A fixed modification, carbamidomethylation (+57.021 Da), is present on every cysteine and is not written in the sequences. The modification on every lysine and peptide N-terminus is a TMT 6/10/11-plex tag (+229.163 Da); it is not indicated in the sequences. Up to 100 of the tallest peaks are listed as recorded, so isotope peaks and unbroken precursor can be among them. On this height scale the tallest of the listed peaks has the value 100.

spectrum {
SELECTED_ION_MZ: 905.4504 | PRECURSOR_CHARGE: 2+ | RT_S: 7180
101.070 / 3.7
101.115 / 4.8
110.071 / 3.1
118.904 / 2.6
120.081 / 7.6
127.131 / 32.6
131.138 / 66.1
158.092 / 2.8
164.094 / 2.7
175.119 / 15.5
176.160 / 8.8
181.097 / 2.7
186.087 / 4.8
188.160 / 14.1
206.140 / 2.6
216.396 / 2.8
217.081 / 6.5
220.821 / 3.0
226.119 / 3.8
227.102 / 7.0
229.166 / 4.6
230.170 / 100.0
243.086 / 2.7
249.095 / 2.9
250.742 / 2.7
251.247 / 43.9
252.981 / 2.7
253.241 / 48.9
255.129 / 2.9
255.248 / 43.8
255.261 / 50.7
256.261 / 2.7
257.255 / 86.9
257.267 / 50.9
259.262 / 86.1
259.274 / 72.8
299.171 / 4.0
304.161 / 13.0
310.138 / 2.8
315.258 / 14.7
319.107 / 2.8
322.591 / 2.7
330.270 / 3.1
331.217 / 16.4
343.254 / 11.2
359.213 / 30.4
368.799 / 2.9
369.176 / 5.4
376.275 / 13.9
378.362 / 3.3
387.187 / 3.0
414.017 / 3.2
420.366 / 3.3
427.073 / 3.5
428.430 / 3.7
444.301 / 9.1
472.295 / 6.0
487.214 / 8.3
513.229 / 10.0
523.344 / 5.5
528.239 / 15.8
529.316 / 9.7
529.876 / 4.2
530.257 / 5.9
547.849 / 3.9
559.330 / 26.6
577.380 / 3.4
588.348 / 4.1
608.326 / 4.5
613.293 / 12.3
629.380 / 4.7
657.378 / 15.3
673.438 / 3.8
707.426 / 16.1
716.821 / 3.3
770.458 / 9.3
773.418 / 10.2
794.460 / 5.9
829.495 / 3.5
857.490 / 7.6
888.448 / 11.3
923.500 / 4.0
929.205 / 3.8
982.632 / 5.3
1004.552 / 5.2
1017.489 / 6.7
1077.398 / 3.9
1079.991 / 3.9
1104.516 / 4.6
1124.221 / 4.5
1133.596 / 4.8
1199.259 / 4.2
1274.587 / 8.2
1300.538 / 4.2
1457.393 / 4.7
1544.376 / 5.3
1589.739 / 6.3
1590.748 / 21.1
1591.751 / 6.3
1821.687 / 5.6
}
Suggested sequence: EIGQLSFEM[+15.9949]PEER, probability 90%
Mods: oxidation on M9; Elemental formula: C75[13C]4H125N18[15N]O27S; Share of listed intensity explained: 31%; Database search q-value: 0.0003; Source protein: AFG3 family protein (MGAL_10B040840, A0A8B6DJM9); Residues: 649-661; Protein's organism: Mytilus galloprovincialis; Observed mass: 1808.886 Da
Fragment ions: imm(Q) at 101.070, imm(F) at 120.081, reporter ion at 127.131, reporter ion at 131.138, y1-NH3 at 158.092, y1 at 175.119, cleaved tag at 230.170, y2 at 304.161, a1 at 331.217, b1 at 359.213, a2 at 444.301, b2 at 472.295, y4-NH3 at 513.229, b3 at 529.316, y4 at 530.257, y5-CH4SO at 613.293, a4 at 629.380, b4 at 657.378, b5 at 770.458, a6 at 829.495, b6 at 857.490, b7 at 1004.552, b8 at 1133.596
Another precursor seems to contribute: LTDVDDESPSFK/2 at m/z 905.98, with y1 at 376.275, y2 at 523.344, b3 at 559.330, y4 at 707.426, b5 at 773.418, y5 at 794.460, b6 at 888.448, y6 at 923.500, b7 at 1017.489, b8 at 1104.516

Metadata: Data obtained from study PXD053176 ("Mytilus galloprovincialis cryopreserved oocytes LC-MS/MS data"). This one is from Mytilus galloprovincialis. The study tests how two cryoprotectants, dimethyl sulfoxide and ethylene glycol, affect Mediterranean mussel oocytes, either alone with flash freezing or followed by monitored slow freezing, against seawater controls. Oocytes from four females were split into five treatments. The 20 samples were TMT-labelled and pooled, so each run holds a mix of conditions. Experimental condition: material: oocytes; multiplexed conditions: seawater control, DMSO 1.5 M, ethylene glycol 1.5 M, each cryoprotectant with flash freezing or monitored slow freezing; fraction: 3. Protease for the digest: trypsin. The mass spectrometer was LTQ Orbitrap Elite.